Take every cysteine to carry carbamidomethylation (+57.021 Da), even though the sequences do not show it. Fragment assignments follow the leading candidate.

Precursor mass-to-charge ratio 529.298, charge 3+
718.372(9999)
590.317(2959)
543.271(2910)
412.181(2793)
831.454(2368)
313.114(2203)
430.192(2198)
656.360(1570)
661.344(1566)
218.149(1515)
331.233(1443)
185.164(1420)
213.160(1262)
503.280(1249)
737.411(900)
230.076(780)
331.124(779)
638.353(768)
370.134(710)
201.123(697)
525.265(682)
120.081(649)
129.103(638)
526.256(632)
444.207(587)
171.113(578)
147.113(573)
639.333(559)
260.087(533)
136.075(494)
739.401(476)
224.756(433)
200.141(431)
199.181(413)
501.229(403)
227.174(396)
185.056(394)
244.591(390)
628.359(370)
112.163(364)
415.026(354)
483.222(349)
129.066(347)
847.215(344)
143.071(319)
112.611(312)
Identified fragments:
147.113,y1+ +K
218.149,y2+ +A
331.233,y3+ +L
503.280,y5+ +GD
590.317,y6+ +S
661.344,y7+ +A
718.372,y8+ +G
831.454,y9+ +L
230.076,b2+ +DN
331.124,b3+ +T
430.192,b4+ +V
543.271,b5+ +I
656.360,b6+ +I
129.103,y1-H2O+
200.141,y2-H2O+
201.123,y2-NH3+
313.114,b3-H2O+
412.181,b4-H2O+
525.265,b5-H2O+
638.353,b6-H2O+
639.333,b6-NH3+
737.411,b7-H2O+
129.066,internal-GA
171.113,internal-LG
185.164,internal-VI-CO
199.181,internal-II-CO
213.160,internal-VI
227.174,internal-II
260.087,internal-SGD
Call: DNTVIIVLGASGDLAK
Confidence: high, 99%
PTMs: none
Chemical formula: C69H120N18O24
Calculated mass: 1584.8723 Da
Bonds covered: 13 of 15
From protein: Glucose-6-phosphate 1-dehydrogenase (BJF96_g4706, A0A2J8CK83)
Position in protein: 15-30
Taxon: Verticillium dahliae
Observed mass: 1584.872 Da
Order not shown by the fragments: D1-N2, G12-D13

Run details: The sample was sourced from Verticillium dahliae JR2. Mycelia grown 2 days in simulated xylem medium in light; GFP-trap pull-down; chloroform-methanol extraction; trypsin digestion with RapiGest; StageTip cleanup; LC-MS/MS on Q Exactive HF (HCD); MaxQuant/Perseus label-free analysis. Sample details: strain: JR2; material: mycelium; medium: simulated xylem medium; time: 2 days; extract: GFP pull-down eluate. Enzyme used for proteolysis: trypsin. Instrument of acquisition: Q Exactive HF. Multiply charged fragments may be listed at their singly charged m/z, since the data were charge-deconvoluted.